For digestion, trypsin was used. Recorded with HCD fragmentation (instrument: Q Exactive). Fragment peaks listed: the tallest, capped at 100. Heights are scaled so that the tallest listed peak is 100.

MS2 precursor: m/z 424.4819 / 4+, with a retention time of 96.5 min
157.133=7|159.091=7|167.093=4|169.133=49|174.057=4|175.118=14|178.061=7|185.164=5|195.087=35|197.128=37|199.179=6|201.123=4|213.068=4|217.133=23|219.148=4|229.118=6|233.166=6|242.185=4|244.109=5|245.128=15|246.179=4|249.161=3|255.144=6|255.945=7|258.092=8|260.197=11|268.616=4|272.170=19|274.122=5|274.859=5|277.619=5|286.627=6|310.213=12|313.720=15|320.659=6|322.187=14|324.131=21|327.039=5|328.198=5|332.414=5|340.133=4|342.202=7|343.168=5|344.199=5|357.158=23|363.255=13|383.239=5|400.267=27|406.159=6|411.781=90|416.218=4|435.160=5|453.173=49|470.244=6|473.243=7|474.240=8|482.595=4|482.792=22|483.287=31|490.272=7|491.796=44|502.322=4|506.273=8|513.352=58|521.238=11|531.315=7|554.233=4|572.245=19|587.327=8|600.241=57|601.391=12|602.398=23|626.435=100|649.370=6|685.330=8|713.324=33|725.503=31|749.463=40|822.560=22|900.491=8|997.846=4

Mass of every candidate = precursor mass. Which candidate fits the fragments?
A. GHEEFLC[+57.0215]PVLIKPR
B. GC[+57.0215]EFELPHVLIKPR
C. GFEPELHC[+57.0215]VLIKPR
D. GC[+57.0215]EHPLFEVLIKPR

Best fit: A
Matched b and y ions by option: 18 for A, 8 for B, 8 for C and 8 for D.

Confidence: 0.99
Ions assigned: 167.093 = a2, 169.133 = PV-CO internal, 175.118 = y1, 195.087 = b2, 197.128 = PV internal, 242.185 = IK internal, 255.144 = y2-NH3, 258.092 = C[+57.0215]P internal, 272.170 = y2, 274.122 = LC[+57.0215] internal, 274.859 = y7+++, 310.213 = PVL internal, 313.720 = y5++, 324.131 = b3, 328.198 = y8+++, 357.158 = C[+57.0215]PV internal, 363.255 = y6++, 383.239 = y3-NH3, 400.267 = y3, 406.159 = EEF internal, 411.781 = y7++, 435.160 = b4-H2O, 453.173 = b4, 470.244 = LC[+57.0215]PV internal, 483.287 = y8-NH3++, 491.796 = y8++, 513.352 = y4, 572.245 = a5, 600.241 = b5, 626.435 = y5, 685.330 = a6, 713.324 = b6, 725.503 = y6, 822.560 = y7